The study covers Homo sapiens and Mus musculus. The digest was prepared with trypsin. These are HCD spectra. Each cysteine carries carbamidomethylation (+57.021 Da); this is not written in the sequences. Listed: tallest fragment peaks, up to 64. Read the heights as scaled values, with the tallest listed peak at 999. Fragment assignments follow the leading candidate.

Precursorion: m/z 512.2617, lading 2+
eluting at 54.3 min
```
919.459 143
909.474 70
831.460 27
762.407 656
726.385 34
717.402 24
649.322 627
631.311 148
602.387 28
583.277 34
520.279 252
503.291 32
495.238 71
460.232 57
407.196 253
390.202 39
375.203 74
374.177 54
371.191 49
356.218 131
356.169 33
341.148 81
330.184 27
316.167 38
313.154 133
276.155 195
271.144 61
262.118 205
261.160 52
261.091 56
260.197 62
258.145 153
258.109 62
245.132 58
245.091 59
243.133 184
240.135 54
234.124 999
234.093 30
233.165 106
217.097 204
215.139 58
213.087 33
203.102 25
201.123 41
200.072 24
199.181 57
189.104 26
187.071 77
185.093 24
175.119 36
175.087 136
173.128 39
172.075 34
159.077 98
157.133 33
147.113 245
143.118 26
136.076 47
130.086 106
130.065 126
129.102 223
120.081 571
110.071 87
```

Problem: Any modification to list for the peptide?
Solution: Nope.

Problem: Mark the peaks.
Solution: 147.113 y1 +K | 276.155 y2 +E | 407.196 y3 +M | 520.279 y4 +L | 649.322 y5 +E | 762.407 y6 +I | 909.474 y7 +F | 262.118 b2 +NF | 375.203 b3 +I | 129.102 y1-H2O | 130.086 y1-NH3 | 258.145 y2-H2O | 631.311 y5-H2O | 245.091 b2-NH3 | 234.124 a2 | 215.139 int(IE-CO) | 233.165 int(FI-CO) | 243.133 int(IE) | 245.132 int(LM) | 261.091 int(ME) | 261.160 int(FI) | 356.218 int(IEL) | 374.177 int(ELM) | 390.202 int(FIE) | 120.081 imm(F)

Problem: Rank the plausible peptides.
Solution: NFIELMEK (near certain, 99%)